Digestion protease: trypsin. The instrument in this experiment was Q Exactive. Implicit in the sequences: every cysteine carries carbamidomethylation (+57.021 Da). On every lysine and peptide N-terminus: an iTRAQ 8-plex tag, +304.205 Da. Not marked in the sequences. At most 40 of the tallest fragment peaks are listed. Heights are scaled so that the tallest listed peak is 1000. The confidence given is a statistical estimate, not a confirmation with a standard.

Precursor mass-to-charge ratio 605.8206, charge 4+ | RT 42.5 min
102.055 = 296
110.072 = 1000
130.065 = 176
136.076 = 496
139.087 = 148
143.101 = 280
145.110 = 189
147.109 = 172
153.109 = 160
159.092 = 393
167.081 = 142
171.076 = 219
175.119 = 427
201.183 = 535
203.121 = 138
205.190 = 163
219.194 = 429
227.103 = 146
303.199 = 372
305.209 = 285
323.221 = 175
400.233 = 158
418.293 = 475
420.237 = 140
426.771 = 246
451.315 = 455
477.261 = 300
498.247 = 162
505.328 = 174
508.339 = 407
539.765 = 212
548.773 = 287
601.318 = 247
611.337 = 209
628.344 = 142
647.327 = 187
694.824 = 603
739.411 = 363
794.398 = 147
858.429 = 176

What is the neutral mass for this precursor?
Neutral mass = 4 × (m/z − 1.00728) = 2419.253 Da.

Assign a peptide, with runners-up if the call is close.
DYFGAHTYELLSNPGK
Est. probability: 99%
Runners-up: none in contention

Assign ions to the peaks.
Imm-E	102.055
Imm-H	110.072
Imm-Y	136.076
y3++	303.199
tag ion	305.209
b1+	420.237
y1+	451.315
b6++	498.247
y2+	508.339
b7-H2O++	539.765
b7++	548.773
prec-H2O++++	601.318
b9++	694.824
b5+	858.429

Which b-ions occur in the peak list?
b1, b5, b6, b7 and b9.

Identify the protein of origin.
6-phosphogluconate dehydrogenase, decarboxylating (6GPD, A0A140ZY65), residues 254 to 269.